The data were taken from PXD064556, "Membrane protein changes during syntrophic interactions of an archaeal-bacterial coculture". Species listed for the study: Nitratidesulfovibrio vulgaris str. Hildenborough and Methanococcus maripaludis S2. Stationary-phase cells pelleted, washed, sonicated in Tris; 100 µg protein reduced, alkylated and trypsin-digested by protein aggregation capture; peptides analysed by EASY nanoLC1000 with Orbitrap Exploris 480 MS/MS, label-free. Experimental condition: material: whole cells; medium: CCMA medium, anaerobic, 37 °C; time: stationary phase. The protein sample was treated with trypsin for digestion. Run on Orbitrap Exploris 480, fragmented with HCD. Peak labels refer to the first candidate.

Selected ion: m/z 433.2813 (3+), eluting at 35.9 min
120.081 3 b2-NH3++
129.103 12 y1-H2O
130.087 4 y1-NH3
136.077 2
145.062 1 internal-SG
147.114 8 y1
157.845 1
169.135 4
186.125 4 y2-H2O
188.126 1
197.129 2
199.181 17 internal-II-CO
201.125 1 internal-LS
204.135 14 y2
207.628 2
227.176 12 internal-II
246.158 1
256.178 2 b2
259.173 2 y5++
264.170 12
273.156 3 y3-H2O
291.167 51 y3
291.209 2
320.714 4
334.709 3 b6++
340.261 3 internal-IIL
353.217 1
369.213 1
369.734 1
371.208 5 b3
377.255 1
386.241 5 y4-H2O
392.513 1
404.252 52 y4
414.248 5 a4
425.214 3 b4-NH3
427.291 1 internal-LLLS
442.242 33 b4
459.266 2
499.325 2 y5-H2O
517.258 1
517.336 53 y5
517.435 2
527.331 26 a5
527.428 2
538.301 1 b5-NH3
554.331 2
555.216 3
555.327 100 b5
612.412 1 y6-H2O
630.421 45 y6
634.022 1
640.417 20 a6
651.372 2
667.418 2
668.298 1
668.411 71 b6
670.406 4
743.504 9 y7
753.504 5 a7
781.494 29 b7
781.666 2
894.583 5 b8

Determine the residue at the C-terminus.
Lysine, written K.

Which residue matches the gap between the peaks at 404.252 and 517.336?
The step is 113.084; leucine or isoleucine (L/I) has residue mass 113.084 and matches it.

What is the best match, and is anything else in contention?
VRDAIILLLSGK, 99%

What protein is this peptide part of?
Flagellar protein FliL (DVU_0047, Q72G16, Nitratidesulfovibrio vulgaris), residues 118 to 129.

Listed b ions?
b2, b3, b4, b5, b6, b7 and b8.

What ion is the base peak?
That peak, m/z 555.327, is b5: the first 5 residues (VRDAI), charge 1+.